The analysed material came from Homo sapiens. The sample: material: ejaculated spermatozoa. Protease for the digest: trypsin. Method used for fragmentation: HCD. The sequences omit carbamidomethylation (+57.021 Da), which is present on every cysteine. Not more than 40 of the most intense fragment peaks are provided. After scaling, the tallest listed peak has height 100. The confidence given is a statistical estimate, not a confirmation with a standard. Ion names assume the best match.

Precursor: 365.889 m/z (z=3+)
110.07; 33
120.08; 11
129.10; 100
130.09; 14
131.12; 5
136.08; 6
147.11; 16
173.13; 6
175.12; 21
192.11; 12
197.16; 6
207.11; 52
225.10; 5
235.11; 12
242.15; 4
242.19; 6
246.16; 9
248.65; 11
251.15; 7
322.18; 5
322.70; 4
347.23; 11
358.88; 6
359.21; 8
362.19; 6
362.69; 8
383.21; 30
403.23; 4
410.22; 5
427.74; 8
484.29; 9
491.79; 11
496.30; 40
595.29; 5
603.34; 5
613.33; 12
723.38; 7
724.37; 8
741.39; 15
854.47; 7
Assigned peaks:
147.11  y1
347.23  y3
484.29  y4
613.33  y5
741.39  y6
854.47  y7
427.74  y7^2
491.79  y8^2
242.19  b2
129.10  y1-H2O
130.09  y1-NH3
723.38  y6-H2O
724.37  y6-NH3
362.19  y6-H2O^2
362.69  y6-NH3^2
410.22  b7-NH3^2
110.07  immonium H
Top candidate: LKIQEHSIK (99%)
Modified residues: none
Elemental formula: C49H86N14O14
Calculated monoisotopic mass: 1094.6448 Da
Share of listed intensity explained: 50%
Bond coverage: 7 of 8
Species: Homo sapiens